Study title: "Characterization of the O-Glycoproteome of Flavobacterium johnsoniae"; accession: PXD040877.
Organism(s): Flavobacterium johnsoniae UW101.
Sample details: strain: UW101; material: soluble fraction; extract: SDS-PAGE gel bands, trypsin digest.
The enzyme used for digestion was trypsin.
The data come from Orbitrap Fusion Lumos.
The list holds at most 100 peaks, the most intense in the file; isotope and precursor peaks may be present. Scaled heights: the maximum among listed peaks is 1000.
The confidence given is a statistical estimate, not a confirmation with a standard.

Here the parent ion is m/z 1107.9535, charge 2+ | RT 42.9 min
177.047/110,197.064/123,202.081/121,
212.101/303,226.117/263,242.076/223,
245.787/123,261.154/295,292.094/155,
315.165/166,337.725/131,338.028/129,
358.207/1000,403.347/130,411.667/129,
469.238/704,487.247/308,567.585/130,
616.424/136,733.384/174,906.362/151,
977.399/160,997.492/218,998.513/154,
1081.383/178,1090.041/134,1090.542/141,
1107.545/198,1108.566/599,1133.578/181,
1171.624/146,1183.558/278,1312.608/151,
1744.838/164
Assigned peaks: 261.154 is y2, 358.207 is y3, 487.247 is y4, 733.384 is y6, 997.492 is y8, 1183.558 is y10, 1312.608 is y11, 469.238 is y4-H2O, 242.076 is b3-H2O, 212.101 is internal PN, 292.094 is internal GSM[Oxidation]
Peptide candidates:
  DGSM[Oxidation]SFDFEGEYTFVEPNK (high, 90%)
Chemical formula: C98H135N21O36S
Calculated monoisotopic mass: 2213.9099 Da
Mass error: -7.9 ppm
Intensity explained: 49%
Taxon: Flavobacterium johnsoniae